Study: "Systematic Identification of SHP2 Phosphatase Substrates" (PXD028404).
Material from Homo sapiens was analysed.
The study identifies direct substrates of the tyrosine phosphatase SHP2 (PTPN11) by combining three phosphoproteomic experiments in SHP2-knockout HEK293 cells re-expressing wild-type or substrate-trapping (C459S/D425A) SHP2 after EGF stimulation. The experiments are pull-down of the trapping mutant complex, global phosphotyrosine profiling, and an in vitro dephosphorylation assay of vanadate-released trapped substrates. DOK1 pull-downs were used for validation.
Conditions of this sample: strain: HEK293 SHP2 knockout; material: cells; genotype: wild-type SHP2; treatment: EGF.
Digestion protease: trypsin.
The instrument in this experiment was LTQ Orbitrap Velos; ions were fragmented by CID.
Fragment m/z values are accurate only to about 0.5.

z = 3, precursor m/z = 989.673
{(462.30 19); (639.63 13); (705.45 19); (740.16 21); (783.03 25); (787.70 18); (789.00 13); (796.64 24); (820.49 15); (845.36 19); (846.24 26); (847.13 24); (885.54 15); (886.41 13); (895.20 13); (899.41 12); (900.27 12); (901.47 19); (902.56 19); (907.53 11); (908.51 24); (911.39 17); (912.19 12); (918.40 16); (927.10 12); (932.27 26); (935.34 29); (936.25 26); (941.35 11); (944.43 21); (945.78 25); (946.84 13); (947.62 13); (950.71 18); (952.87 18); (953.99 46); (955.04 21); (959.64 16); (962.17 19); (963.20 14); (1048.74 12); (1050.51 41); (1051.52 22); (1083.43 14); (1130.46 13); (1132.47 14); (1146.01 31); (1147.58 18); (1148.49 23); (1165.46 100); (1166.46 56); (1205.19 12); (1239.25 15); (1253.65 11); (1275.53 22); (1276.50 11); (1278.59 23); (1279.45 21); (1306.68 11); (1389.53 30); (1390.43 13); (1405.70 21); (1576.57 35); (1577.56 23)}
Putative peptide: M[Oxidation]ES[Phospho]EGGADDSAEEGDLLDDDDNEDRGD (prob. 65%); or M[Oxidation]ESEGGADDS[Phospho]AEEGDLLDDDDNEDRGD (prob. 25%)
The fragments leave the site open.
Peaks accounted for for the first candidate: {"y(10)": 1165.46, "y(10) 13C": 1166.46, "y(9)": 1050.51, "b(15)": 1576.57, "y(8)": 935.34, "b(16)-H3PO4++": 796.64, "y(11)": 1278.59, "b(15) 13C": 1577.56, "y(10)-NH3": 1148.49, "y(9) 13C": 1051.52, "b(12)": 1275.53, "y(11) 13C": 1279.45, "b(15)-H3PO4++ or b(7)-H2O": 740.16, "y(4)": 462.30, "b(16)++ or a(8)": 845.36, "y(6)": 705.45, "y(16)++": 911.39, "b(18)++": 959.64, "y(8)-NH3": 918.40, "y(7)": 820.49, "b(15)++": 789.00, "b(12) 13C": 1276.50, "b(23)++ or y(24)-H2O++": 1253.65}